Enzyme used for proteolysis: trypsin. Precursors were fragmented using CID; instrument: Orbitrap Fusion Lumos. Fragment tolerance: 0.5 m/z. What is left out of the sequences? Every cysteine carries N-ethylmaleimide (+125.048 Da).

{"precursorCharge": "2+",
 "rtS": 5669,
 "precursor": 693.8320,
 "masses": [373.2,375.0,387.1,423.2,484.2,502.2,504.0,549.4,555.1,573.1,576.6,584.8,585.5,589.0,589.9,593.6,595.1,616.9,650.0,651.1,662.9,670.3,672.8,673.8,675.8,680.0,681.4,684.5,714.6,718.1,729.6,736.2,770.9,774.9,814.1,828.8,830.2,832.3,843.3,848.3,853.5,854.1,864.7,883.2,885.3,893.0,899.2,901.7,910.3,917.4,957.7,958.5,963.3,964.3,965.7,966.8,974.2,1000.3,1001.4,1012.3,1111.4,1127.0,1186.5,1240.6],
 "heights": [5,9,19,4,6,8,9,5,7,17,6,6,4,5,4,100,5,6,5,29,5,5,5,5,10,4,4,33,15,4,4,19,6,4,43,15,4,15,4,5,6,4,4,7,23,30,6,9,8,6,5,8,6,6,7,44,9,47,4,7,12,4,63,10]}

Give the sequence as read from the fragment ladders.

Converting the precursor at m/z 693.8320 (2+) to neutral mass gives 1385.649 Da.

The y ladder begins at 19.018 (water plus a proton) and is read from the C-terminus:
y(n) 375.0: +356.0 = a gap, perhaps C(+125.05) + K/Q
y(n) 504.0: +129.0 = E
y(n) 651.1: +147.1 = F
y(n) 814.1: +163.0 = Y
y(n) 885.3: +71.2 = A
y(n) 1000.3: +115.0 = D
y(n) 1186.5: +186.2 = W
Going from the last y ion to the whole peptide (MH+): 200.2 = a gap, perhaps A + E, or L/I + S, or T + V

The b ions, taken from the N-terminus, build up from a proton (1.007):
b(n) 387.1: +386.1 = a gap (residues unknown)
b(n) 502.2: +115.1 = D
b(n) 573.1: +70.9 = A
b(n) 736.2: +163.1 = Y
b(n) 883.2: +147.0 = F
b(n) 1012.3: +129.1 = E
b(n) 1111.4: +99.1 = V
Delta (MH+ - H2O - last b): 257.2 = a gap, perhaps A + W, or E + K/Q, or R + T

Result: [200.2 Da]WDAYFEV[257.2 Da], incomplete where a mass is shown.

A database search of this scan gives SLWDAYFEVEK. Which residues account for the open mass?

200.2 = SL (calculated 200.116)
257.2 = EK (calculated 257.138)
The peptide's calculated mass is 1385.650 Da.

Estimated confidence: 0.99
What each peak is: 375.0 is y3, 387.1 is b3, 484.2 is b4-H2O, 502.2 is b4, 504.0 is y4, 555.1 is b5-H2O, 573.1 is b5, 593.6 is y9²⁺, 651.1 is y5, 684.5 is prec-H2O²⁺, 736.2 is b6, 814.1 is y6, 883.2 is b7, 885.3 is y7, 1000.3 is y8, 1001.4 is y8 isotope, 1012.3 is b8, 1111.4 is b9, 1186.5 is y9